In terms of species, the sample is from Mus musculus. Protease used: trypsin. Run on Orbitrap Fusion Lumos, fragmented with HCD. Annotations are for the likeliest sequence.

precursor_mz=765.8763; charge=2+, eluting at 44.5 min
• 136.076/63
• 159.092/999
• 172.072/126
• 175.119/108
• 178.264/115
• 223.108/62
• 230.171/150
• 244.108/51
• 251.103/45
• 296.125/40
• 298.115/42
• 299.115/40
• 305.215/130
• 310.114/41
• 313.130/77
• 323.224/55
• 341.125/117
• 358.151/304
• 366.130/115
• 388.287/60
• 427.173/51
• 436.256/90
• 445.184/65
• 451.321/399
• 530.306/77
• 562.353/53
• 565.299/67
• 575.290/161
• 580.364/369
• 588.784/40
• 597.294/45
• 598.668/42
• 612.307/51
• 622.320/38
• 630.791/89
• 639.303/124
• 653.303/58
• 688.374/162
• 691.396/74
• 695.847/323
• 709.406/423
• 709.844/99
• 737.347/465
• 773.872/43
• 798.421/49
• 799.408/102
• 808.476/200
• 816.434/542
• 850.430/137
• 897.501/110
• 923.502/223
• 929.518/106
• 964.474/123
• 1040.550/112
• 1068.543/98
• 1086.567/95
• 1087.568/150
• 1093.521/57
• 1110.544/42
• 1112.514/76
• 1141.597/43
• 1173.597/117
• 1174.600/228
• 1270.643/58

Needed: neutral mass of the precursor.
Multiplying (m/z − 1.00728) by 2 gives a neutral mass of 1529.738 Da.

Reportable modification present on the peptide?
Yes, it carries a TMTpro tag on K10.

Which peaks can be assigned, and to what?
* 136.08 = imm(Y)
* 159.09 = imm(W)
* 172.07 = b2
* 223.11 = int SY-CO
* 244.11 = int GW
* 251.10 = int SY
* 305.22 = intact tag
* 341.13 = b3-NH3
* 358.15 = b3
* 366.13 = int SYD
* 427.17 = b4-H2O
* 445.18 = b4
* 451.32 = y1
* 562.35 = y2-H2O
* 580.36 = y2
* 691.40 = y3-H2O
* 709.41 = y3
* 808.48 = y4
* 923.50 = y5
* 1086.57 = y6
* 1173.60 = y7

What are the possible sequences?
NGWSYDVEEK[+304.2071]
Assignment confidence: 0.99

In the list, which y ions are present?
y1, y2, y3, y4, y5, y6 and y7.